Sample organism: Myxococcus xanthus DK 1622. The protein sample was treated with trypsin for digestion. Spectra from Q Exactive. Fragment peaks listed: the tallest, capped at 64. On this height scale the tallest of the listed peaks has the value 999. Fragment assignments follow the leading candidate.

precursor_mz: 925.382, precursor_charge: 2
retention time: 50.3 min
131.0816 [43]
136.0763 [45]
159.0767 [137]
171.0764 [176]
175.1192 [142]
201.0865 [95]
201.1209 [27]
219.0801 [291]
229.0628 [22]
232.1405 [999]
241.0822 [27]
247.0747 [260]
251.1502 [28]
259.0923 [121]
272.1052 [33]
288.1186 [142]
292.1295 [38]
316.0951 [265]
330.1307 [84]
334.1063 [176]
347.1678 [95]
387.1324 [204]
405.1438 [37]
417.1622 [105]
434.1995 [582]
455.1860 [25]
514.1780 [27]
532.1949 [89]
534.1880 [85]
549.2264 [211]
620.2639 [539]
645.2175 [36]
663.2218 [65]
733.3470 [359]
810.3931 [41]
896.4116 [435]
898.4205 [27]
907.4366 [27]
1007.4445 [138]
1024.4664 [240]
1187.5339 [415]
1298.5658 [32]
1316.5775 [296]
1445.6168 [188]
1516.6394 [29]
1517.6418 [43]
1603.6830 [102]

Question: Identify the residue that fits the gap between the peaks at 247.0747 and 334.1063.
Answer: It works out to 87.0316, which fits serine (S) (residue mass 87.0320).

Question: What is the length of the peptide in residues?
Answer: 16 residues in total.

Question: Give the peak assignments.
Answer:
131.0816 int SA-CO
136.0763 Y immonium
159.0767 int SA
175.1192 y1
201.0865 int AE
219.0801 a2
229.0628 b2-H2O
232.1405 y2
241.0822 int EE-H2O
247.0747 b2
259.0923 int EE
288.1186 int SAE
292.1295 int YQ
316.0951 b3-H2O
330.1307 int AEE
334.1063 b3
347.1678 y3
387.1324 b4-H2O
405.1438 b4
417.1622 int SAEE
434.1995 y4
532.1949 y5-NH3
534.1880 b5
549.2264 y5
620.2639 y6
645.2175 b6-H2O
733.3470 y7
896.4116 y8
1007.4445 y9-NH3
1024.4664 y9
1187.5339 y10
1298.5658 y11-H2O
1316.5775 y11
1445.6168 y12
1603.6830 y14

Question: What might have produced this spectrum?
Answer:
  DMSAEEYQYIADSN(deam)GR	very high

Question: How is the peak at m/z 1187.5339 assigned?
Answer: m/z 1187.5339 is y10: the last 10 residues (YQYIADSNGR), charge 1+.

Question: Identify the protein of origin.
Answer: Agmatinase (MXAN_4431, Q1D421), residues 213 to 228.

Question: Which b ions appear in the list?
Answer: b2, b3, b4 and b5.

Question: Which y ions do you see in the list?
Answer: y1, y2, y3, y4, y5, y6, y7, y8, y9, y10, y11, y12 and y14.